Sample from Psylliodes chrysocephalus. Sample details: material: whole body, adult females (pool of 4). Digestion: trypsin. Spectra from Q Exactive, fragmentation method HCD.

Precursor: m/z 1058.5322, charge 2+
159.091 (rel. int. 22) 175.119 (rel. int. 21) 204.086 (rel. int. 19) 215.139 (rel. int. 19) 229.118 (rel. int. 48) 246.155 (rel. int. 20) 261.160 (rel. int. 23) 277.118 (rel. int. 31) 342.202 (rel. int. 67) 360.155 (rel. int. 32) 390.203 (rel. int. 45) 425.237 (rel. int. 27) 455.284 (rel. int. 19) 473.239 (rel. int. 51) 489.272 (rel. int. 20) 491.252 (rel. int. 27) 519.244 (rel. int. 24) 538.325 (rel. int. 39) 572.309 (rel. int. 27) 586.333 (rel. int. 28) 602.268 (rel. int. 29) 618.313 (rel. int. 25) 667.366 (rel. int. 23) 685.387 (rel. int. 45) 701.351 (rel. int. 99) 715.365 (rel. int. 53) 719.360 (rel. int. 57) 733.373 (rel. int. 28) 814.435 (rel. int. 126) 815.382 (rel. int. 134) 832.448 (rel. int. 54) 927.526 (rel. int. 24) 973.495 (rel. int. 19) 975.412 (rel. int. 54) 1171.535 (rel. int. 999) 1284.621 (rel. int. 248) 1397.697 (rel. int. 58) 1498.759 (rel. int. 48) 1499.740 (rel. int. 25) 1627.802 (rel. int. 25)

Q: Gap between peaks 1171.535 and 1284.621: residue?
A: Observed difference: 113.086. Matching residue: leucine or isoleucine (L/I). Residue mass: 113.084.

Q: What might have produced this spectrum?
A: {"VELFETIIPVC[+57.0215]PPAC[+57.0215]GSAR": "near certain"}

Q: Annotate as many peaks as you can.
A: 1171.535 (y11), 1284.621 (y12), 815.382 (y8), 814.435 (b7-H2O), 701.351 (b6-H2O), 342.202 (b3), 1397.697 (y13), 719.360 (b6), 975.412 (y9), 832.448 (b7), 229.118 (b2), 1498.759 (y14), 390.203 (y4), 277.118 (internal-FE), 491.252 (internal-LFET), 1627.802 (y15), 618.313 (b5), 519.244 (internal-ELFE), 927.526 (b8-H2O), 261.160 (internal-LF), 175.119 (y1), 489.272 (b4), 246.155 (y2), 215.139 (internal-TI)

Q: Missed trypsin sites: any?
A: The peptide contains none.

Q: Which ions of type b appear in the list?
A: b2, b3, b4, b5, b6 and b7.

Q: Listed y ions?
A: y1, y2, y4, y8, y9, y11, y12, y13, y14 and y15.